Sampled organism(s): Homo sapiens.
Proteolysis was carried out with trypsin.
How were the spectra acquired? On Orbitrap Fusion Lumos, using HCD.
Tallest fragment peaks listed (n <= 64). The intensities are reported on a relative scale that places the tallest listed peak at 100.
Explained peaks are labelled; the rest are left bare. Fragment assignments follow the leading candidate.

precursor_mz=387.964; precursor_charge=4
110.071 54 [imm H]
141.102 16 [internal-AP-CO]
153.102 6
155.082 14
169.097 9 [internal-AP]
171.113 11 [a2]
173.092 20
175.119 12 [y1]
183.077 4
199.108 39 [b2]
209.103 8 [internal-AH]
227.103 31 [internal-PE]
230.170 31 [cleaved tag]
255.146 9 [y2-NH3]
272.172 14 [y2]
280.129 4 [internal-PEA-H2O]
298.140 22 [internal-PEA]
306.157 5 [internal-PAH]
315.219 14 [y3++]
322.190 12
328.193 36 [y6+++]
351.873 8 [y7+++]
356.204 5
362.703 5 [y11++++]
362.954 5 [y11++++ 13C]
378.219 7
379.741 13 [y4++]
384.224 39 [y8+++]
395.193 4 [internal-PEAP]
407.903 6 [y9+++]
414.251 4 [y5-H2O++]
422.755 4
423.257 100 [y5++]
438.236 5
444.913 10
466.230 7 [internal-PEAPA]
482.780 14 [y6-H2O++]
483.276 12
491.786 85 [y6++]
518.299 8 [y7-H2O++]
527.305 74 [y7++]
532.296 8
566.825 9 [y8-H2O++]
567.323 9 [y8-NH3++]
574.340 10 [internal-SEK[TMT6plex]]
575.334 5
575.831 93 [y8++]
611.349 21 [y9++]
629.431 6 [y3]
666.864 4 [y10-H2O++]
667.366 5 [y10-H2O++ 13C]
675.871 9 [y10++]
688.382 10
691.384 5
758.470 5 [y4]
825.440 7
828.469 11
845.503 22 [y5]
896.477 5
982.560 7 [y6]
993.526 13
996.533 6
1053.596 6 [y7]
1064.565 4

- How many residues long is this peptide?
  The peptide is 12 residues long.

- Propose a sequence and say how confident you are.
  {"TPEAPAHSEK[TMT6plex]PR": "very high"}